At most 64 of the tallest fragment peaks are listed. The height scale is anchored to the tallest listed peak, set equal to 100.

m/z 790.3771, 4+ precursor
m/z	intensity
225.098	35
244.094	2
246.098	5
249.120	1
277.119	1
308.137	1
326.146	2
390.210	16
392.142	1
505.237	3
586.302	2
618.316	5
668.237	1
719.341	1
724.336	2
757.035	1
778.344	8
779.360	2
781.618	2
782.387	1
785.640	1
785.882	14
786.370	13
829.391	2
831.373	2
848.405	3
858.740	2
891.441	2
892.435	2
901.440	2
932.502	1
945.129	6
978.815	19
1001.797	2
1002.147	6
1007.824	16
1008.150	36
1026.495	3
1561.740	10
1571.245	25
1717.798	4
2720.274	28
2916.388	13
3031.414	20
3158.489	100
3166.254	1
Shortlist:
1. HSTIFENLANKADRDQYELLC[+57.0215]LDNTR with a sodium ion in place of a proton (+21.982 Da) (unlocalised) 40%
2. another sequence or form 60%
Fragment assignments:
390.210 → y(3)
505.237 → y(4)
618.316 → y(5)
778.344 → y(6)
891.441 → y(7)
1717.798 → y(13)
2720.274 → y(22)
945.129 → y(23)+++
978.815 → y(24)+++
1007.824 → y(25)+++
225.098 → b(2)
326.146 → b(3)
586.302 → b(5)
829.391 → b(7)
2916.388 → y(24)-H2O
308.137 → b(3)-H2O
785.882 → p-H2O++++
3158.489 → p
244.094 → internal EN
277.119 → internal FE
1008.150 → y(25)+++ 13C

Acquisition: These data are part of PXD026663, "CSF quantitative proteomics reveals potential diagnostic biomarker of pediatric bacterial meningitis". The sample was sourced from Homo sapiens. Recorded for this sample: material: cerebrospinal fluid. The proteins had been digested by trypsin. Acquisition was done on Q Exactive. Fragment m/z values are singly charged equivalents where a charge could be assigned, and as recorded otherwise.